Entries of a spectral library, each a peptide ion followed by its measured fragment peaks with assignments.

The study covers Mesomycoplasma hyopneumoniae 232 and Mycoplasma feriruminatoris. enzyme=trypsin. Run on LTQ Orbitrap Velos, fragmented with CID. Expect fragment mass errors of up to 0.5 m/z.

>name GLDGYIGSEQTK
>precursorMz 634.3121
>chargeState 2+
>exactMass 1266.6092
| m/z (Th) | norm. int. | Annotation |
| ----- | ----- | ----- |
| 286.2 | 3 | b3 |
| 289.2 | 3 |  |
| 334.4 | 2 |  |
| 336.1 | 5 |  |
| 341.2 | 5 |  |
| 343.1 | 3 |  |
| 358.3 | 2 |  |
| 375.2 | 3 |  |
| 376.2 | 3 |  |
| 386.3 | 2 |  |
| 391.2 | 4 |  |
| 393.2 | 6 |  |
| 399.2 | 3 |  |
| 403.3 | 2 |  |
| 404.2 | 8 |  |
| 408.2 | 4 |  |
| 431.3 | 3 |  |
| 433.6 | 2 |  |
| 443.2 | 3 |  |
| 449.2 | 3 |  |
| 460.2 | 9 |  |
| 461.3 | 5 |  |
| 462.4 | 3 |  |
| 469.2 | 2 |  |
| 471.3 | 2 |  |
| 476.3 | 2 |  |
| 478.2 | 15 | a5 |
| 479.3 | 3 |  |
| 487.5 | 5 |  |
| 488.3 | 9 | b5-18 or y4-17 |
| 489.3 | 2 |  |
| 490.5 | 2 |  |
| 504.4 | 5 |  |
| 505.3 | 7 | y4 |
| 506.3 | 29 | b5 |
| 507.2 | 3 | b5 iso1 |
| 508.2 | 2 |  |
| 516.3 | 6 |  |
| 517.4 | 5 |  |
| 518.4 | 4 |  |
| 519.4 | 2 |  |
| 521.4 | 3 |  |
| 531.5 | 2 |  |
| 539.4 | 2 |  |
| 540.5 | 4 |  |
| 541.6 | 8 |  |
| 542.4 | 6 |  |
| 544.3 | 8 |  |
| 545.3 | 2 |  |
| 549.2 | 6 |  |
| 552.8 | 2 |  |
| 567.3 | 2 |  |
| 568.2 | 2 |  |
| 569.4 | 2 |  |
| 573.3 | 5 |  |
| 574.4 | 7 | y5-18 |
| 575.3 | 2 |  |
| 578.4 | 2 |  |
| 580.1 | 2 |  |
| 580.8 | 9 |  |
| 581.8 | 2 |  |
| 585.5 | 2 |  |
| 589.5 | 3 |  |
| 590.5 | 2 |  |
| 591.4 | 9 | a6 |
| 592.3 | 17 | y5 |
| 593.3 | 3 | y5 iso1 |
| 594.5 | 2 |  |
| 596.5 | 3 |  |
| 599.5 | 3 |  |
| 601.3 | 16 | b6-18 |
| 602.4 | 8 | b6-18 iso1 |
| 603.4 | 2 |  |
| 604.5 | 2 |  |
| 606.5 | 3 |  |
| 607.6 | 2 |  |
| 648.7 | 4 |  |
| 649.4 | 100 | y6 |
| 650.3 | 21 | y6 iso1 |
| 658.4 | 2 | b7-18 |
| 676.3 | 5 | b7 |
| 677.4 | 2 | b7 iso1 |
| 693.4 | 3 |  |
| 744.5 | 5 | y7-18 |
| 745.4 | 4 |  |
| 754.3 | 2 |  |
| 762.4 | 77 | y7 |
| 763.4 | 17 | b8 |
| 925.6 | 9 | y8 |
| 926.6 | 2 | y8 iso1 |
| 975.6 | 4 |  |
| 976.5 | 2 |  |
| 982.6 | 9 | y9 |
| 983.6 | 3 | y9 iso1 |
| 1020.5 | 3 | b10 |
| 1079.6 | 2 | y10-18 |
| 1097.6 | 11 | y10 |
| 1098.7 | 4 | y10 iso1 |
| 1121.6 | 4 | b11 |
| 1122.6 | 2 | b11 iso1 |
Confidence in the match: firm

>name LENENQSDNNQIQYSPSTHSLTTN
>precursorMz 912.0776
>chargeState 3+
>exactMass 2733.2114
| m/z (Th) | norm. int. | Annotation |
| ----- | ----- | ----- |
| 299.1 | 6 |  |
| 461.5 | 8 |  |
| 470.6 | 7 |  |
| 522.7 | 6 |  |
| 604.3 | 11 | y11(2+) |
| 635.4 | 11 |  |
| 643.6 | 11 |  |
| 650.4 | 7 |  |
| 659.5 | 11 |  |
| 668.5 | 10 | y12(2+) |
| 672.3 | 7 | y6 |
| 682.6 | 7 |  |
| 691.5 | 12 | b12-18(2+) |
| 692.4 | 6 |  |
| 700.5 | 24 | b12(2+) |
| 710.1 | 6 | b6-18 |
| 711.1 | 15 |  |
| 716.0 | 7 |  |
| 725.4 | 7 |  |
| 728.2 | 21 | b6 |
| 729.4 | 7 | b6 iso1 |
| 755.5 | 12 | b13-18(2+) or y7-18 |
| 764.4 | 13 | b13(2+) |
| 780.1 | 7 |  |
| 781.3 | 6 |  |
| 789.3 | 8 | y14(2+) |
| 808.2 | 7 |  |
| 813.8 | 8 |  |
| 819.6 | 16 |  |
| 828.6 | 19 |  |
| 834.6 | 11 |  |
| 837.1 | 13 | b14-18(2+) or y15-18(2+) |
| 838.0 | 17 |  |
| 839.5 | 12 |  |
| 846.0 | 76 | y15(2+) or b14(2+) |
| 847.1 | 15 |  |
| 849.1 | 6 |  |
| 850.4 | 9 |  |
| 851.3 | 6 |  |
| 856.3 | 10 |  |
| 857.1 | 7 |  |
| 858.6 | 10 |  |
| 862.2 | 49 |  |
| 863.6 | 11 |  |
| 868.4 | 9 |  |
| 871.8 | 9 |  |
| 872.7 | 11 |  |
| 876.3 | 9 |  |
| 880.3 | 17 | b15-18(2+) |
| 881.1 | 19 |  |
| 940.4 | 6 | y9-17 |
| 942.7 | 11 |  |
| 957.4 | 62 | y9 |
| 958.4 | 21 | y9 iso1 |
| 963.5 | 7 |  |
| 976.9 | 6 |  |
| 986.2 | 19 |  |
| 986.9 | 7 |  |
| 995.1 | 9 |  |
| 997.0 | 11 |  |
| 1004.0 | 21 | y18(2+) |
| 1005.0 | 11 |  |
| 1027.4 | 10 | b9-17 or y10-17 |
| 1044.5 | 57 | y10 |
| 1045.4 | 18 | y10 iso1 |
| 1068.4 | 11 | y19(2+) |
| 1101.1 | 7 |  |
| 1118.5 | 13 |  |
| 1171.7 | 8 |  |
| 1172.5 | 7 |  |
| 1183.3 | 14 |  |
| 1189.6 | 9 | y21(2+) or y11-18 |
| 1191.8 | 37 | b21-18(2+) |
| 1192.8 | 16 |  |
| 1200.8 | 100 | b21(2+) |
| 1201.6 | 33 |  |
| 1207.7 | 7 | y11 |
| 1208.6 | 8 |  |
| 1231.1 | 13 |  |
| 1233.6 | 8 |  |
| 1238.7 | 7 |  |
| 1242.4 | 34 |  |
| 1243.2 | 22 |  |
| 1251.3 | 61 | b22(2+) |
| 1252.1 | 27 |  |
| 1269.5 | 6 | b11-17 |
| 1284.3 | 10 |  |
| 1286.7 | 10 | b11 |
| 1292.9 | 22 |  |
| 1293.6 | 12 |  |
| 1301.7 | 37 | b23(2+) |
| 1302.6 | 16 |  |
| 1311.8 | 13 |  |
| 1335.6 | 11 | y12 |
| 1336.9 | 9 |  |
| 1383.5 | 6 |  |
| 1399.6 | 12 | b12 |
| 1400.7 | 10 | b12 iso1 |
| 1494.0 | 13 |  |
| 1527.8 | 7 | b13 |
Confidence in the match: firm